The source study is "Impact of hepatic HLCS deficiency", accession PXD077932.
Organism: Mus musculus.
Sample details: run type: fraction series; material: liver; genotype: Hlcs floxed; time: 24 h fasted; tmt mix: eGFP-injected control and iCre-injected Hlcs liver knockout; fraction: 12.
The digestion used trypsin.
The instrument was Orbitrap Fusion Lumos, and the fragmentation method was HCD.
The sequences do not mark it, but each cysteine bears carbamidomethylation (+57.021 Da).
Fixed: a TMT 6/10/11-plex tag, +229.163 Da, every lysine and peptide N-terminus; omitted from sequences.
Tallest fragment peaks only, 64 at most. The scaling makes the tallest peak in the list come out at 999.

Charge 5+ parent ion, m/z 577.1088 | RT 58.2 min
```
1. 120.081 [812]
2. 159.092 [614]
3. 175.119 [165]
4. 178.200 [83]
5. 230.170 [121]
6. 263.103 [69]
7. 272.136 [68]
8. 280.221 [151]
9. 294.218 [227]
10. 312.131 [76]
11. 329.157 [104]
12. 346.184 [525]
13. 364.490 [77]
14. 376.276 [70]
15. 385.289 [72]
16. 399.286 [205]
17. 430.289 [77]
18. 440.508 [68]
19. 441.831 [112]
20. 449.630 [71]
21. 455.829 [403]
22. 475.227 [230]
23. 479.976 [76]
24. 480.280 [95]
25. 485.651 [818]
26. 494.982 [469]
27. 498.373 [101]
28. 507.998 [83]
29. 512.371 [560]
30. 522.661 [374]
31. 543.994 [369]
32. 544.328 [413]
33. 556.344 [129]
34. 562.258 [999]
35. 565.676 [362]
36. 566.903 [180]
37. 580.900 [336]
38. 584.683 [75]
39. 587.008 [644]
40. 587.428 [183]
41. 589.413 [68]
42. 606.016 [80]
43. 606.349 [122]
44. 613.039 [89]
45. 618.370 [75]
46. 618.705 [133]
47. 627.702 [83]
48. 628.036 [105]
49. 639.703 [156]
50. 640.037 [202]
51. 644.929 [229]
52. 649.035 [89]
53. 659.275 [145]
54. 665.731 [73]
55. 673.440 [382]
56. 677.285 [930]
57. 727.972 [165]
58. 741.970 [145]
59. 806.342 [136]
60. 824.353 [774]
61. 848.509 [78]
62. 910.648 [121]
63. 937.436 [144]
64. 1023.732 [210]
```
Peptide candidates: {"KPLLLHQGHM(ox)EWLFDSEGNR": 0.99}
Modifications: oxidation on M10 | Calculated monoisotopic mass: 2880.5111 Da | Matched intensity: 71% | Backbone bonds with an ion: 17 of 19 | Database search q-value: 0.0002 | Taxon: Mus musculus | Order not fixed by the main ion series: P2-L3, G18-N19
Assigned peaks: 120.081 = imm(F), 159.092 = imm(W), 175.119 = y1, 230.170 = intact tag, 263.103 = int FD, 272.136 = y2-NH3, 294.218 = b1 2+, 329.157 = y3-NH3, 346.184 = y3, 399.286 = b3 2+, 430.289 = b7 3+, 455.829 = b4 2+, 475.227 = y4, 494.982 = b9 3+, 512.371 = b5 2+, 543.994 = b10 3+, 544.328 = b10 3+ iso1, 562.258 = y5, 580.900 = b6 2+, 587.008 = b11 3+, 587.428 = b1, 644.929 = b7 2+, 649.035 = b12 3+, 659.275 = y6-H2O, 673.440 = b8 2+, 677.285 = y6, 741.970 = b9 2+, 806.342 = y7-H2O, 824.353 = y7, 910.648 = b4, 937.436 = y8, 1023.732 = b5